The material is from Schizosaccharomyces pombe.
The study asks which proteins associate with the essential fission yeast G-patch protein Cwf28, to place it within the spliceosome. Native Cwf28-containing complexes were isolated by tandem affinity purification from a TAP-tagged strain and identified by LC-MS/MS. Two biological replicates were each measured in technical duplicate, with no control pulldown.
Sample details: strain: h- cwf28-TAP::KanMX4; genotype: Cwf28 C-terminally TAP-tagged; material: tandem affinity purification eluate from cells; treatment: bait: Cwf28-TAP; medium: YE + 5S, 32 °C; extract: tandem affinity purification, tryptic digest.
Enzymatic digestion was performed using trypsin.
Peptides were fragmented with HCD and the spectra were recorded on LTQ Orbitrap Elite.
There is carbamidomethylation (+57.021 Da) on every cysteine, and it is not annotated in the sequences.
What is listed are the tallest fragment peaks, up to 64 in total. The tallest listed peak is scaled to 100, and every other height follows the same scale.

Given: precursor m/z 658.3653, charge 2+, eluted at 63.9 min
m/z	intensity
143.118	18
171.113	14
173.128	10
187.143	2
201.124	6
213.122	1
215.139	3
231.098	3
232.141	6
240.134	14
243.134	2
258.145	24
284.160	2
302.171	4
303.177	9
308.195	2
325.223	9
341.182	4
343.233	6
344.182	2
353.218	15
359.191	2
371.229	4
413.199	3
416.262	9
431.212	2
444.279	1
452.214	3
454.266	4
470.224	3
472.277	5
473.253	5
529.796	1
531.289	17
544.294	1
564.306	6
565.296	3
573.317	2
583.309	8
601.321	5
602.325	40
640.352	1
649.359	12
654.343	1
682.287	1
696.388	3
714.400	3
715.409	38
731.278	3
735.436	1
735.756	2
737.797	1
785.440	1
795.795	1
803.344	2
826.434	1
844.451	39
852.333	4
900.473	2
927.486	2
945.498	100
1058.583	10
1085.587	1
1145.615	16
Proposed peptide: GLSITELADIAGR
Posterior probability: 0.99
Elemental formula: C56H98N16O20
Share of listed intensity explained: 90%
Bonds covered: 10 of 12
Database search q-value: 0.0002
Protein's organism: Schizosaccharomyces pombe
Peak assignments: 143.118 [a2+] | 171.113 [b2+] | 173.128 [int(LS-CO)] | 187.143 [int(IT-CO)] | 201.124 [int(LS)] | 215.139 [int(IT)] | 231.098 [int(TE)] | 232.141 [y2+] | 240.134 [b3-H2O+] | 243.134 [int(EL)] | 258.145 [b3+] | 284.160 [int(SIT-H2O)] | 302.171 [int(SIT)] | 303.177 [y3+] | 343.233 [a4+] | 344.182 [int(ITE)] | 353.218 [b4-H2O+] | 371.229 [b4+] | 416.262 [y4+] | 431.212 [int(SITE)] | 444.279 [a5+] | 454.266 [b5-H2O+] | 472.277 [b5+] | 473.253 [y9++] | 529.796 [y10++] | 531.289 [y5+] | 564.306 [y11-H2O++] | 573.317 [y11++] | 583.309 [b6-H2O+] | 601.321 [b6+] | 602.325 [y6+] | 649.359 [p-H2O++] | 696.388 [b7-H2O+] | 714.400 [b7+] | 715.409 [y7+] | 785.440 [b8+] | 826.434 [y8-H2O+] | 844.451 [y8+] | 900.473 [b9+] | 927.486 [y9-H2O+] | 945.498 [y9+] | 1058.583 [y10+] | 1145.615 [y11+]